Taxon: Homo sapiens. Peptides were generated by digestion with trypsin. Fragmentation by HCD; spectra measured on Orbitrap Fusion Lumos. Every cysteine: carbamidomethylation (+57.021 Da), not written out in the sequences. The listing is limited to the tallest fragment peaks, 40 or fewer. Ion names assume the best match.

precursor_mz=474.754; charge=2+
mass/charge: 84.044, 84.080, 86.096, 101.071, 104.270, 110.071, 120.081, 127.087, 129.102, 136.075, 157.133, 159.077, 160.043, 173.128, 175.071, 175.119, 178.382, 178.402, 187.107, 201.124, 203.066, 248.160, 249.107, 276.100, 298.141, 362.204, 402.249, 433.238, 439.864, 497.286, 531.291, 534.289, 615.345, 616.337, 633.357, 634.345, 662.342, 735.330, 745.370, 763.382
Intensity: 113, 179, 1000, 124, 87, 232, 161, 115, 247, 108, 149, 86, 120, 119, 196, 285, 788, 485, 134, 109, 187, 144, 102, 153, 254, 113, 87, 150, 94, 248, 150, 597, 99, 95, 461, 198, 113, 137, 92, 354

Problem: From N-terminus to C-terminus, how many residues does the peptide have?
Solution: Residues: 9.

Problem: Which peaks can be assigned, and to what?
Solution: 86.096 = Imm-L/I; 534.289 = y5; 633.357 = y6; 298.141 = b3-H2O; 129.102 = y1-H2O; 175.071 = a2; 203.066 = b2; 84.080 = Imm-K-NH3; 433.238 = y4; 248.160 = y2; 362.204 = y3; 615.345 = y6-H2O; 616.337 = y6-NH3

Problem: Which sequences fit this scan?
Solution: DSLVTANTK
Certainty: 99%

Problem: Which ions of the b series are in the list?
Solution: b2.

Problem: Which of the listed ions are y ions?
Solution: y2, y3, y4, y5 and y6.

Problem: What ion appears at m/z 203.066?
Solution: The ion at m/z 203.066 is b2, corresponding to the first 2 residues (DS), charge 1+.